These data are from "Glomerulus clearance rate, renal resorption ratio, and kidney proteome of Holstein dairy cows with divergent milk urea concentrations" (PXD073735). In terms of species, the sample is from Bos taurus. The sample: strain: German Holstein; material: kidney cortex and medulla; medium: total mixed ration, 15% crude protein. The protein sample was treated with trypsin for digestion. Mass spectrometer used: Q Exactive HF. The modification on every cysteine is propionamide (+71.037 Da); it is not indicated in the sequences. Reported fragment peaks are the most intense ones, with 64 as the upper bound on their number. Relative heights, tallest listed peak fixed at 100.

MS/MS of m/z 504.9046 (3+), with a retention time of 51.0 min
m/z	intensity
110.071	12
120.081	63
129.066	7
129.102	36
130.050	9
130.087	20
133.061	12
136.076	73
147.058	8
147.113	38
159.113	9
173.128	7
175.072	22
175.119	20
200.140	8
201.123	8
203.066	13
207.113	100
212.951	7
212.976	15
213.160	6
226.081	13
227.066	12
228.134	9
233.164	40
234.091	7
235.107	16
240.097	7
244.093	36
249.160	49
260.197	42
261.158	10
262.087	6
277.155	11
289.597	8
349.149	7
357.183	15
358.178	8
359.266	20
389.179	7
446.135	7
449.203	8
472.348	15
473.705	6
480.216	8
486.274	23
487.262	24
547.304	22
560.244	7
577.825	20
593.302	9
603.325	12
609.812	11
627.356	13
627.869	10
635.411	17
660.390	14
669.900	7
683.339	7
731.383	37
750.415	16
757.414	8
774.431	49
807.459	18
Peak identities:
- y1-H2O, 129.102
- y1-NH3, 130.087
- Y immonium, 136.076
- y1, 147.113
- a2, 175.072
- b2, 203.066
- y2, 260.197
- y3, 359.266
- b4-H2O, 446.135
- internal-GDYL, 449.203
- y4, 472.348
- y5, 635.411
- y7, 807.459
Rank 1: DSSCNQGDYLVLK
How sure: 99%
Alternative assignments: none found
Precursor mass error: -0.4 ppm
Explained intensity: 28%
Residues the ladder does not order: D1-S2, S3-Q6, G7-D8
Another precursor seems to contribute: SFNLSALEK (2+, m/z 504.77): b2 235.107, b3 349.149, y5 547.304, y6 660.390, y7 774.431